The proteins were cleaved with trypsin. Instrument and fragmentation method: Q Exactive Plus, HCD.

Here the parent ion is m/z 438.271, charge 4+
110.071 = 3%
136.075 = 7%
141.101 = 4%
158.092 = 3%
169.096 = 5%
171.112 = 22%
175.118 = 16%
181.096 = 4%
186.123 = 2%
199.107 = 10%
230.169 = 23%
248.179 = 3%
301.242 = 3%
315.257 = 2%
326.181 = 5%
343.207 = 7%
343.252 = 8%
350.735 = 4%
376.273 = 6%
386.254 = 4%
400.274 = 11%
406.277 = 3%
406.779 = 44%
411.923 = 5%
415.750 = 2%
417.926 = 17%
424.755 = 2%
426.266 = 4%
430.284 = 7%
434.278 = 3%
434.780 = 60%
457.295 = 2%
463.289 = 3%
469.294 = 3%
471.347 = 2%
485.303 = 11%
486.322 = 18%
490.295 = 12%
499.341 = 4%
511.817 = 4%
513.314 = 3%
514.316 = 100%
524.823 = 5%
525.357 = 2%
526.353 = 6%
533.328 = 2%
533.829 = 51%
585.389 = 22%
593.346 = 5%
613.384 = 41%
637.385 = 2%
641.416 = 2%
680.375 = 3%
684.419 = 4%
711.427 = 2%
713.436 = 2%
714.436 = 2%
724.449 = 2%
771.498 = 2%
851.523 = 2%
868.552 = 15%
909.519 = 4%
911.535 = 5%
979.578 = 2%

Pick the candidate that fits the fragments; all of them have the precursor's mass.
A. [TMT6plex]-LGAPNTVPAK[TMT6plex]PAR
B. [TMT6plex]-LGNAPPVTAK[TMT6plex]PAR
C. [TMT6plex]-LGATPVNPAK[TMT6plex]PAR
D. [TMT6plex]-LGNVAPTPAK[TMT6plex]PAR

D.

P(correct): 0.99
Fragment annotation: 175.118 -> y(1), 343.207 -> y(3), 350.735 -> y(4)^2+, 771.498 -> y(5), 386.254 -> y(5)^2+, 868.552 -> y(6), 434.780 -> y(6)^2+, 485.303 -> y(7)^2+, 533.829 -> y(8)^2+, 343.252 -> b(1), 400.274 -> b(2), 514.316 -> b(3), 613.384 -> b(4), 684.419 -> b(5), 979.578 -> b(8), 158.092 -> y(1)-NH3, 326.181 -> y(3)-NH3, 851.523 -> y(6)-NH3, 426.266 -> y(6)-NH3^2+, 524.823 -> y(8)-H2O^2+, 315.257 -> a(1), 486.322 -> a(3), 585.389 -> a(4), 141.101 -> int(AP-CO), 169.096 -> int(AP), 171.112 -> int(VA), 181.096 -> int(PT-H2O), 199.107 -> int(PT), 526.353 -> int(PAK[TMT6plex]), 724.449 -> int(PTPAK[TMT6plex]), 230.169 -> intact tag